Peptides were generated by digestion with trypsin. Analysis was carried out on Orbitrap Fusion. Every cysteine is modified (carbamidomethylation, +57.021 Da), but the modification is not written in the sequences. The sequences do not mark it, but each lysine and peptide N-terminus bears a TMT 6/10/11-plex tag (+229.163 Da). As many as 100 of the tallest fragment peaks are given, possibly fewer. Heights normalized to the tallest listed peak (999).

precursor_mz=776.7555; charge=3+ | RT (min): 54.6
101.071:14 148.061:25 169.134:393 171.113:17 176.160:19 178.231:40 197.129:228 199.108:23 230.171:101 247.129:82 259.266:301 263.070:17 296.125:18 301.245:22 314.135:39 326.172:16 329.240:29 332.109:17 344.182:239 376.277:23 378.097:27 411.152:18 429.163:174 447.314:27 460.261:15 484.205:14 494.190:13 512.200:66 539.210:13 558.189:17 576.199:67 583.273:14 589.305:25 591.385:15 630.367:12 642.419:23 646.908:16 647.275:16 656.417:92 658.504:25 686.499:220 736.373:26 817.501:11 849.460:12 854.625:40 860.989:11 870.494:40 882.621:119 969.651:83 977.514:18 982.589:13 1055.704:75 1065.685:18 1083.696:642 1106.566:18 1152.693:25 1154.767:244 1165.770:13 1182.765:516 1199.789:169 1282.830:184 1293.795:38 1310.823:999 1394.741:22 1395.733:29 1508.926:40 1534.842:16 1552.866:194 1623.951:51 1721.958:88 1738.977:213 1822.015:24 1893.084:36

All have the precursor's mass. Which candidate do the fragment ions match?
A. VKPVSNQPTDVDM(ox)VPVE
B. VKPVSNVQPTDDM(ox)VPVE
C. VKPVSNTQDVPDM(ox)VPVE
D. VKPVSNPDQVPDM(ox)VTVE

B, VKPVSNVQPTDDM(ox)VPVE. b and y ion matches: 10 for A, 13 for B, 10 for C and 7 for D.

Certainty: near certain, 99%
Ions assigned: imm. Q (101.071), y1 (148.061), int. PV-CO (169.134), int. PT-CO (171.113), int. PV (197.129), int. PT (199.108), intact tag (230.171), y2 (247.129), int. DM(ox) (263.070), int. PTD-H2O (296.125), a1 (301.245), int. PTD (314.135), y3-H2O (326.172), b1 (329.240), int. TDD (332.109), y3 (344.182), int. DDM(ox) (378.097), int. PTDD (429.163), int. PTDDM(ox) (576.199), b8-H2O++ (646.908), a2 (658.504), b2 (686.499), a4 (854.625), b12-H2O++ (860.989), b4 (882.621), b5 (969.651), a6 (1055.704), b6-H2O (1065.685), b6 (1083.696), a7 (1154.767), b7 (1182.765), a8 (1282.830), b8-NH3 (1293.795), b8 (1310.823), b10 (1508.926), b11 (1623.951), b12-NH3 (1721.958), b12 (1738.977), b13-CH4SO (1822.015)